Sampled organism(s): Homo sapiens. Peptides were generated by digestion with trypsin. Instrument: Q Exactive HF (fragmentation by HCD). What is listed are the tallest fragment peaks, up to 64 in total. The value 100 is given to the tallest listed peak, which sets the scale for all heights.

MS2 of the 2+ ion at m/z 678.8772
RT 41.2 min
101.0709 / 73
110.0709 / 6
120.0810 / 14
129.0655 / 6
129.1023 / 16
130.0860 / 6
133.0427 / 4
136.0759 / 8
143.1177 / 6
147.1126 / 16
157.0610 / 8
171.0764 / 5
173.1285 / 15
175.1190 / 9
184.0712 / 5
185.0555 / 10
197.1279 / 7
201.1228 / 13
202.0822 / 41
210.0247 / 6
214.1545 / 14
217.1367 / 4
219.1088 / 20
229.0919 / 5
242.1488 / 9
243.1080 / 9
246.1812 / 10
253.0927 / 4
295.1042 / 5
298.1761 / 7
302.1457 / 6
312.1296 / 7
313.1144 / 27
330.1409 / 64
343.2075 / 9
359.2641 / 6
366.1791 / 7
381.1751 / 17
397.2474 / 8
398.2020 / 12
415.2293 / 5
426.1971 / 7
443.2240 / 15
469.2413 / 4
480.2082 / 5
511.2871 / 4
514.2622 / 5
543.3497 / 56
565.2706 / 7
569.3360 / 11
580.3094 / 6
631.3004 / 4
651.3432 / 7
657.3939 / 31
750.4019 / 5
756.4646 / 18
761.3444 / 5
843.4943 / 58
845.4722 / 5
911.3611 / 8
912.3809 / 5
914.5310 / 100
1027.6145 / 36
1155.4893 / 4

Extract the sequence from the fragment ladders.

The neutral mass of the precursor (m/z 678.8772, 2+) is 1355.740 Da.

From the C-terminus, the y series, with water plus one proton (19.018) as its origin:
y1 147.1126: +128.0948 = K
y2 246.1812: +99.0686 = V
y3 359.2641: +113.0829 = L/I
y5 543.3497: +184.0856 = perhaps P + S (order unknown)
y6 657.3939: +114.0442 = N
y7 756.4646: +99.0707 = V
y8 843.4943: +87.0297 = S
y9 914.5310: +71.0367 = A
y10 1027.6145: +113.0835 = L/I
Step from the final y ion to the whole peptide (MH+): 329.13 = a gap that this step does not resolve

Stepping through the b ions from the N-terminus, beginning from a proton (1.007):
b2 202.0822: +201.0749 = perhaps N + S (order unknown)
b3 330.1409: +128.0587 = Q
b4 443.2240: +113.0831 = L/I
b5 514.2622: +71.0382 = A

From these steps alone: <gap 201.0749>QLASVN<gap 184.0856>LVK. Any L could be I.

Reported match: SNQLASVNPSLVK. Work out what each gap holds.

201.0749 Da is SN, whose residues add up to 201.075.
184.0856 Da is PS, whose residues add up to 184.085.
Total: 1355.741 Da calculated, 1355.740 Da from the precursor.

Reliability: 99%
Assignments:
ion	m/z
immonium Q	101.0709
y1-H2O	129.1023
y1-NH3	130.0860
y1	147.1126
int SL-CO	173.1285
b2-H2O	184.0712
b2-NH3	185.0555
int SL	201.1228
b2	202.0822
int QL-CO	214.1545
int QL	242.1488
int NQ	243.1080
y2	246.1812
int PSL	298.1761
a3	302.1457
b3-H2O	312.1296
b3-NH3	313.1144
b3	330.1409
y3	359.2641
int PSLV	397.2474
int SVNP	398.2020
a4	415.2293
b4-NH3	426.1971
b4	443.2240
b5	514.2622
y5	543.3497
y11-H2O++	569.3360
y6	657.3939
y7	756.4646
y8	843.4943
y9	914.5310
y10	1027.6145